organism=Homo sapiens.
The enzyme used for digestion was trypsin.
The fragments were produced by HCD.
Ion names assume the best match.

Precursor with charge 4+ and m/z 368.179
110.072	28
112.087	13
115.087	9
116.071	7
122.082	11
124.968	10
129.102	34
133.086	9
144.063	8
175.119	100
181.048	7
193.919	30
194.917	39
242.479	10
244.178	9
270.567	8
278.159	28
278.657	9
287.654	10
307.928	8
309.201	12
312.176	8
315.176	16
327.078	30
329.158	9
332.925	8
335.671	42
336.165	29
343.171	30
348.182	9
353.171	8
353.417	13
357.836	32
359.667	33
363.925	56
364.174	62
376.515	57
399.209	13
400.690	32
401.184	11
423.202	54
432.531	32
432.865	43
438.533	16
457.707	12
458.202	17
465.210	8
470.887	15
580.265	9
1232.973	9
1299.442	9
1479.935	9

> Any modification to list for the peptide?
The answer is no.

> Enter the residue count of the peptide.
12 amino acid residues.

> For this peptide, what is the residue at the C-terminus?
The residue is arginine (R).

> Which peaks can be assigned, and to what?
175.12 = y1 +R; 312.18 = y2 +H; 399.21 = y3 +S; 278.16 = y4²⁺ +R; 335.67 = y5²⁺ +D; 457.71 = y7²⁺ +DE; 376.52 = y9³⁺ +GR; 438.53 = y11³⁺ +GE; 343.17 = b3 +RGE; 336.17 = b6²⁺ +GRD; 400.69 = b7²⁺ +E; 458.20 = b8²⁺ +D; 357.84 = b9³⁺ +R; 432.53 = b11³⁺ +SH; 315.18 = a3; 363.93 = p-NH3⁴⁺; 329.16 = internal GRD; 110.07 = immonium H; 112.09 = immonium R-NH3; 364.17 = p-NH3⁴⁺ isotope; 432.87 = b11³⁺ isotope

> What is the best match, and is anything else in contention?
RGEGRDEDRSHR
Confidence in the match: 99%

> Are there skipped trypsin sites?
3, namely after R1, R5 and R9.

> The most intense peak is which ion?
At m/z 175.119 the ion is y1, which denotes the last residue (R), charge 1+.

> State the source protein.
Eukaryotic translation initiation factor 3 subunit A (EIF3A, Q14152), residues 920 to 931.

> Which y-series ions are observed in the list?
y1, y2, y3, y4, y5, y7, y9 and y11.